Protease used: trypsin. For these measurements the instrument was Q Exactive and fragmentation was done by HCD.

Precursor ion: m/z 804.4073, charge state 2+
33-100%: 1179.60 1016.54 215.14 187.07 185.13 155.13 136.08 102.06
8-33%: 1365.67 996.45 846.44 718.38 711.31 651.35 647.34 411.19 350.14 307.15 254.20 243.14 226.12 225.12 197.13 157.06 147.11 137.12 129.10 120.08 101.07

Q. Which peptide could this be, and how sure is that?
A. ELGEYGLQAYTEVK(+8.01), probability 0.99

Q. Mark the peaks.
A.
| m/z | ion |
|---|---|
| 155.13 | y_1 |
| 254.20 | y_2 |
| 647.34 | y_5 |
| 718.38 | y_6 |
| 846.44 | y_7 |
| 1016.54 | y_9 |
| 1179.60 | y_10 |
| 1365.67 | y_12 |
| 243.14 | b_2 |
| 137.12 | y_1-H2O |
| 225.12 | b_2-H2O |
| 411.19 | b_4-H2O |
| 102.06 | a_1 |
| 215.14 | a_2 |
| 187.07 | internal-GE |
| 350.14 | internal-GEY |
| 101.07 | imm(Q) |
| 136.08 | imm(Y) |